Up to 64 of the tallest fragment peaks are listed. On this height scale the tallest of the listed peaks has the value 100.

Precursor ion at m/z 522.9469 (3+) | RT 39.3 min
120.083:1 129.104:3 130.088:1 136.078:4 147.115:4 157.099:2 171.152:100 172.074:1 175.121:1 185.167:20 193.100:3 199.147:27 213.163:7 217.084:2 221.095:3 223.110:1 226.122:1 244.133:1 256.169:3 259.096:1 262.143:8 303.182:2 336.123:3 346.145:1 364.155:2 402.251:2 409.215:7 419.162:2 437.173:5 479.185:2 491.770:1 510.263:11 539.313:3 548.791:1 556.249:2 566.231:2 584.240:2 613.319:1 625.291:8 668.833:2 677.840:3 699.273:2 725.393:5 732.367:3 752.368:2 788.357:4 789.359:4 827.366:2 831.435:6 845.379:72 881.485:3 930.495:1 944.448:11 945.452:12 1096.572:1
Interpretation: VIEENTGVWHVQR - 90%
Modifications: none; Chemical formula: C69H107N21O21; Calculated monoisotopic mass: 1565.7950 Da; Mass error: +15.2 ppm; Measured neutral mass: 1565.819 Da; Residues whose order the peaks leave open: V1-I2, G7-V8
Assignments:
185.17 → a2
213.16 → b2
725.39 → y5
539.31 → y4
677.84 → y11^2
881.49 → y7
402.25 → y3
668.83 → y11-18^2
303.18 → y2
175.12 → y1
548.79 → y9^2
613.32 → y10^2
491.77 → y8^2
1096.57 → y9
Looks chimeric with: VVGYDTFDK, 2+, precursor 522.26. Ions: y1 147.12, b2 199.15, b3 256.17, y2 262.14, y3 409.22, y4 510.26, y5 625.29, y6 788.36, y7 845.38, y8 944.45

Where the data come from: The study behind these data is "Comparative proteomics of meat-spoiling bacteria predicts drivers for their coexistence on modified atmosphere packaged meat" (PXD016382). Sample details: material: bacterial cells; medium: meat simulation medium; time: exponential growth phase. The digest was prepared with trypsin. MS/MS on Q Exactive HF-X, fragmentation by HCD.